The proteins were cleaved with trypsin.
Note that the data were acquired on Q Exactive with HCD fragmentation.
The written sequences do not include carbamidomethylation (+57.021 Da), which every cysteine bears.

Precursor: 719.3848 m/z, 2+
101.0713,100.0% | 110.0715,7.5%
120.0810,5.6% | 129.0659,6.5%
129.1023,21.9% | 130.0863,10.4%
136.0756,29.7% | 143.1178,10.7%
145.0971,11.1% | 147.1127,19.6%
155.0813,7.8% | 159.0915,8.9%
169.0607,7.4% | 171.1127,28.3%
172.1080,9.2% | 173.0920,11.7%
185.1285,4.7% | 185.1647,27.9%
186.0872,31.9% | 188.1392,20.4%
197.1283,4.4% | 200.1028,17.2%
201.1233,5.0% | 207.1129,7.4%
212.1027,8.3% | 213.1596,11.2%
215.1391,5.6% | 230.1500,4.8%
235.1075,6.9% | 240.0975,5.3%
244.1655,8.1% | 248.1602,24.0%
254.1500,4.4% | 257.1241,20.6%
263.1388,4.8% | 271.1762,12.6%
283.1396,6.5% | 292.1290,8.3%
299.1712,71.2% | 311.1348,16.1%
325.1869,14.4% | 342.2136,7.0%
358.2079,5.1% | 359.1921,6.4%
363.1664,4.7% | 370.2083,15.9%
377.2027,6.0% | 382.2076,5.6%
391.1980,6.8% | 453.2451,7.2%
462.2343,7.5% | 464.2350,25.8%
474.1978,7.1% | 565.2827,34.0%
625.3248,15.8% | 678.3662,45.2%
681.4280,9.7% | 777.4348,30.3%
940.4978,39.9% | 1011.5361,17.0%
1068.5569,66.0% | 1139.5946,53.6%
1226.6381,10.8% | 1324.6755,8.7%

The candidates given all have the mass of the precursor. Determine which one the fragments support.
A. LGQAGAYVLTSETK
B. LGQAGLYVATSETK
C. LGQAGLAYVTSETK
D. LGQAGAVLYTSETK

A

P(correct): 0.99
Annotation:
- y1, 147.11
- y2, 248.16
- y3, 377.20
- y4, 464.24
- y5, 565.28
- y6, 678.37
- y7, 777.43
- y8, 940.50
- y9, 1011.54
- y10, 1068.56
- y11, 1139.59
- y13, 1324.68
- b2, 171.11
- b3, 299.17
- b4, 370.21
- y1-H2O, 129.10
- y1-NH3, 130.09
- y2-H2O, 230.15
- y3-H2O, 359.19
- y8-NH3^2+, 462.23
- y12-H2O^2+, 625.32
- a2, 143.12
- a3, 271.18
- a4, 342.21
- int AG, 129.07
- int QA-CO, 172.11
- int VL-CO, 185.16
- int GQ, 186.09
- int LT-H2O, 197.13
- int QA, 200.10
- int AY-CO, 207.11
- int VL, 213.16
- int LT, 215.14
- int AY, 235.11
- int GQA, 257.12
- int YV, 263.14
- int GAY, 292.13
- int AGAY, 363.17
- int GAYV, 391.20
- immonium Q, 101.07
- immonium Y, 136.08